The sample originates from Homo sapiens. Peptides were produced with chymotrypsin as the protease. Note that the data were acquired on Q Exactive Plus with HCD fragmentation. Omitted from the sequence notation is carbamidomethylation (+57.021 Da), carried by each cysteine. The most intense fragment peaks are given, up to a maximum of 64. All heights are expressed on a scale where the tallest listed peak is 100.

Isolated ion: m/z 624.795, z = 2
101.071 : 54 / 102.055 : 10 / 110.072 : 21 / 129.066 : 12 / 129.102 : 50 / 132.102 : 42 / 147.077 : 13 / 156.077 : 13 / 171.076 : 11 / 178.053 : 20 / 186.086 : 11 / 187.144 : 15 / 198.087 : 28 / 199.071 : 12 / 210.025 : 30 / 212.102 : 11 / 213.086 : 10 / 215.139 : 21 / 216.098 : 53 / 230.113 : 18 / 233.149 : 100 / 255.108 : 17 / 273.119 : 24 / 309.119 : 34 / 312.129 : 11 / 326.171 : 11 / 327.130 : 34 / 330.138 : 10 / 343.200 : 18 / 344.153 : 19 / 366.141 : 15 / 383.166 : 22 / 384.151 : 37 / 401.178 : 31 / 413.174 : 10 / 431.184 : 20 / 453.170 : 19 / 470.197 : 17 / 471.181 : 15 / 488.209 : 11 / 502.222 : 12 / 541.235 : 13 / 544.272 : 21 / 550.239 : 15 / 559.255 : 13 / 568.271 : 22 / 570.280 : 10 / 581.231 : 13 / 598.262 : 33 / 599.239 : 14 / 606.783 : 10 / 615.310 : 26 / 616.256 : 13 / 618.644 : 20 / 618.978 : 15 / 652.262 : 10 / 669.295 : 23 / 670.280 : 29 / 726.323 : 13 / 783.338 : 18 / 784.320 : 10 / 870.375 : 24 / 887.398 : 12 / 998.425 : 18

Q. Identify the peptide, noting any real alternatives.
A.
- QSQGSQAGGSQTL (prob. 0.99)

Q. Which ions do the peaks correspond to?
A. 132.102 -> y1, 233.149 -> y2, 216.098 -> b2, 344.153 -> b3, 401.178 -> b4, 488.209 -> b5, 215.139 -> y2-18, 343.200 -> y3-18, 544.272 -> y6-18, 615.310 -> y7-18, 198.087 -> b2-18, 199.071 -> b2-17, 327.130 -> b3-17, 383.166 -> b4-18, 384.151 -> b4-17, 470.197 -> b5-18, 471.181 -> b5-17, 598.262 -> b6-18, 599.239 -> b6-17, 669.295 -> b7-18, 670.280 -> b7-17, 726.323 -> b8-18, 783.338 -> b9-18, 784.320 -> b9-17, 870.375 -> b10-18, 998.425 -> b11-18, 101.071 -> a1, 129.066 -> int(AG), 186.086 -> int(QG), 212.102 -> int(QT-18), 230.113 -> int(QT), 255.108 -> int(SQG-18), 273.119 -> int(SQG), 330.138 -> int(GGSQ)

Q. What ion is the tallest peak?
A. The annotation at m/z 233.149 is y2, which stands for the last 2 residues (TL), charge 1+.

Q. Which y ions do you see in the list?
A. y1 and y2.

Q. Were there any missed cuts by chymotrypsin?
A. No missed cleavages.

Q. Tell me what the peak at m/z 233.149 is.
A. m/z 233.149 is due to y2, that is, the last 2 residues (TL), charge 1+.